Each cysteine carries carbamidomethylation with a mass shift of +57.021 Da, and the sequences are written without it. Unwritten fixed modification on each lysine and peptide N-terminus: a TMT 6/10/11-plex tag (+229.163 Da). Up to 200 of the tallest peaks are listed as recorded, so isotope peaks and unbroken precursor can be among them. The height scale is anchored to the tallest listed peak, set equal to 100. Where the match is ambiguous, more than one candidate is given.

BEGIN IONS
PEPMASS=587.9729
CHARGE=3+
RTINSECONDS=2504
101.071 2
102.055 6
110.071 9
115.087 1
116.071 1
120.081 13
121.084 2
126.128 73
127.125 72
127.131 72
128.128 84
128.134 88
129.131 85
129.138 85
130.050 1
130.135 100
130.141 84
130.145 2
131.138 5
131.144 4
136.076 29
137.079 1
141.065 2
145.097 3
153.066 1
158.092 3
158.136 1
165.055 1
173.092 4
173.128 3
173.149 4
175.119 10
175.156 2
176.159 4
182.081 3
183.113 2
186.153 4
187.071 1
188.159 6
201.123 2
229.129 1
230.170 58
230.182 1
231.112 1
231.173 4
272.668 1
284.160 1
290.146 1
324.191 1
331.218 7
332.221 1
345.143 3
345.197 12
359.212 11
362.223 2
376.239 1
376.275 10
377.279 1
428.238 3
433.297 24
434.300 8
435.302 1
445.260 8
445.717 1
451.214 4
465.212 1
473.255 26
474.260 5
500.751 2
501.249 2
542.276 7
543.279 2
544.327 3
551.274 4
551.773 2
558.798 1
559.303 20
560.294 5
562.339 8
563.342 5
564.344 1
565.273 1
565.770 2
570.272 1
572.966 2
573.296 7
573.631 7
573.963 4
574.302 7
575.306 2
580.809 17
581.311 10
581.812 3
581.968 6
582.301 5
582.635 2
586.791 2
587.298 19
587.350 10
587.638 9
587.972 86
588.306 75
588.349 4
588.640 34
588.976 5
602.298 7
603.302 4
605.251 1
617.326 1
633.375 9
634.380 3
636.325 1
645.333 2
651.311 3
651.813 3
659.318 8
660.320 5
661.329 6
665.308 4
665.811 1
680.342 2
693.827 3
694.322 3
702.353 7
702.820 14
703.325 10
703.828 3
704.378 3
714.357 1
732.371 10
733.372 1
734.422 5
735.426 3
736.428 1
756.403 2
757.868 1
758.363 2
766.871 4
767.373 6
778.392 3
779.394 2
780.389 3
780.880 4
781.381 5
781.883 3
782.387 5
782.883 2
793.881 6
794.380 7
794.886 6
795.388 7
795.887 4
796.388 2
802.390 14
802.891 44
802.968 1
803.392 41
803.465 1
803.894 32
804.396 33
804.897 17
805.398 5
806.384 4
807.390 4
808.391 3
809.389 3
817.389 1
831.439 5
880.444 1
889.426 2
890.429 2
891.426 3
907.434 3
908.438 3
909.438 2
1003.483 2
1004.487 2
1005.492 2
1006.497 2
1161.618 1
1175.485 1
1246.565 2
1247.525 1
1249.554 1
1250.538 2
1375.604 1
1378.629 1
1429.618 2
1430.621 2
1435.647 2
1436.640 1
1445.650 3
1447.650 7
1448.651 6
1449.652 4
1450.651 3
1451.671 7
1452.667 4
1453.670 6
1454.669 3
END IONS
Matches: unknown
Observed mass: 1760.897 Da

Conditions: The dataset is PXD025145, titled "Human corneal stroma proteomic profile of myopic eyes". Sample origin: Homo sapiens. Sample details: run type: fraction series; material: corneal stroma tissue (surgical lenticule); clinical group: myopia; tmt channels: low myopia (3 pools) and high myopia (3 pools); fraction: fraction 2. The protein sample was treated with trypsin for digestion. Instrument used: Q Exactive. Fragmentation used: HCD.